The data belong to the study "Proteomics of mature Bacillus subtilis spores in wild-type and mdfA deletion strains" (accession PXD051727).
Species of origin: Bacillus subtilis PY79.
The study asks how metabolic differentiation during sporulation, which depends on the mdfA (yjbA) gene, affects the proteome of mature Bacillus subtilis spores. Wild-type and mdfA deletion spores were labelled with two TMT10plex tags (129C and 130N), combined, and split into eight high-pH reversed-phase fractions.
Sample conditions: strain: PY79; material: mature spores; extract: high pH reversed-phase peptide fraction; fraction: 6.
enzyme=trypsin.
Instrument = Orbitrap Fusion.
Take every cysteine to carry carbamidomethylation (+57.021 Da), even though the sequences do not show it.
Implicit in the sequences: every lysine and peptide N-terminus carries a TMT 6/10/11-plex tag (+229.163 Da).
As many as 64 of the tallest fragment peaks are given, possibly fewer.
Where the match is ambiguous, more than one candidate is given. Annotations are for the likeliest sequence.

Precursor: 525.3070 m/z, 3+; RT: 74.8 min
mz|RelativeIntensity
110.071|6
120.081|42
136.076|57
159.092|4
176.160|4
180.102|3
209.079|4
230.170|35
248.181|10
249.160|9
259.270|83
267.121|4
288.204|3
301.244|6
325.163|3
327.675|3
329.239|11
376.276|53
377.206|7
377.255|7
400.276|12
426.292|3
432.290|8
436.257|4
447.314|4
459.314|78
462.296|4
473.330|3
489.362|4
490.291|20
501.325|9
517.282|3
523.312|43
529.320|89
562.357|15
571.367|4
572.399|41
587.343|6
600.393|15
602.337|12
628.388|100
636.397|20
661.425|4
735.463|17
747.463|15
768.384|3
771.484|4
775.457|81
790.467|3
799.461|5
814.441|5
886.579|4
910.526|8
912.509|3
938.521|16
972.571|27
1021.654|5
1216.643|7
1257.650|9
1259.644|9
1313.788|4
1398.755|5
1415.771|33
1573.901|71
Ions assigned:
b4: 628.39
b3: 529.32
b5: 775.46
y2-CH4SO: 459.31
p: 1573.90
imm. Y: 136.08
y1: 376.28
y2: 523.31
imm. F: 120.08
y3-CH4SO: 572.40
intact tag: 230.17
y3: 636.40
y4-CH4SO: 735.46
b6: 938.52
a5: 747.46
a4: 600.39
b2: 400.28
b1: 329.24
a3: 501.33
a6: 910.53
a1: 301.24
y4: 799.46
Hits:
1. VAEVFYIM(ox)K [0.99]
Monoisotopic mass: 1572.8991 Da
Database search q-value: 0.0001
Taxon: Bacillus subtilis
Neutral mass: 1572.899 Da
Residues whose order the peaks leave open: none
Likely also present: M(ox)LPPVEVWK/3 at m/z 524.98, with b2 490.29, y2 562.36, b3 587.34, y3 661.43, y4 790.47, b6 912.51